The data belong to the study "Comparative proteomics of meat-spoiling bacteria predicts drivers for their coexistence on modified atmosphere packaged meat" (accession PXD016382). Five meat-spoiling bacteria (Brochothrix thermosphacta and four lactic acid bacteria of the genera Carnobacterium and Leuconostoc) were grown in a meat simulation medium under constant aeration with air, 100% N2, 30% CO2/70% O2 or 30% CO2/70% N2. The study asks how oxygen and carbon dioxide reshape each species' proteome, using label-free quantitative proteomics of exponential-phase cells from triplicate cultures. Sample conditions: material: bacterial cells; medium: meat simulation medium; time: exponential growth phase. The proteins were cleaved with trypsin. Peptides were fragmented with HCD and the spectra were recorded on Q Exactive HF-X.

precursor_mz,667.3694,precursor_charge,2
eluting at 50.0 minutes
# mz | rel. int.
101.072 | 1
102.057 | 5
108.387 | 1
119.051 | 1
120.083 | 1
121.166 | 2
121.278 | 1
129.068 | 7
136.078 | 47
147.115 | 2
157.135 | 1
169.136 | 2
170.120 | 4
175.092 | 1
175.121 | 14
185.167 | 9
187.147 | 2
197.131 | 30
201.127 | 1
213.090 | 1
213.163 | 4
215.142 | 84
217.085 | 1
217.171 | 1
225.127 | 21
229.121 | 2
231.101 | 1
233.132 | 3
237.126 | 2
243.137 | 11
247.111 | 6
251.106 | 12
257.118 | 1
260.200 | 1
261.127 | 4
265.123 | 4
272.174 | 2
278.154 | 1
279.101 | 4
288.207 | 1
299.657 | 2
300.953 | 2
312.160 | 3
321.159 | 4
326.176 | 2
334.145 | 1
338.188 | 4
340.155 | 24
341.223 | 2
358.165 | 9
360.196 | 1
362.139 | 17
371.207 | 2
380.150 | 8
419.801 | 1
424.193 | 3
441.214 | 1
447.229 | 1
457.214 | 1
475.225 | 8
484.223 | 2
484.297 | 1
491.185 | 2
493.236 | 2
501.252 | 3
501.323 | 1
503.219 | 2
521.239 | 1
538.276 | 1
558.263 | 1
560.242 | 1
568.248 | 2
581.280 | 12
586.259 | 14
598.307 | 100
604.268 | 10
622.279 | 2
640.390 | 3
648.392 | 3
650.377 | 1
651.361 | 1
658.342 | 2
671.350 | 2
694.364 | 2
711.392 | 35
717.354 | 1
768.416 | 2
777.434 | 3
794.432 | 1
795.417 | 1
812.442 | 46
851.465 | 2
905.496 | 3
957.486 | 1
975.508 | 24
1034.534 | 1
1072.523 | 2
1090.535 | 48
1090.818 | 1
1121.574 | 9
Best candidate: VLSEQEFNVLR
Confidence: 90%
Chemical formula: C59H96N16O19
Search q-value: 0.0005
From protein: Helicase-exonuclease AddAB subunit AddB (addB, A0A1D2LUC4)
Residues: 1074-1084
Protein's organism: Brochothrix thermosphacta
Residues the ladder does not order: V1-L2, N8-V9
Explained peaks:
175.121 → y1
1121.574 → y9
185.167 → a2
102.057 → imm. E
213.163 → b2
648.392 → y5
777.434 → y6
905.496 → y7
1034.534 → y8
501.323 → y4
120.083 → imm. F
101.072 → imm. Q
288.207 → y2
484.297 → y4-NH3
Apparently also in the isolation window: EIDYTLPYYR (2+, m/z 666.84): b2 243.137, y2 338.188, b3 358.165, y3 501.252, y4 598.307, b5 622.279, y5 711.392, y6 812.442, y7 975.508, y8 1090.535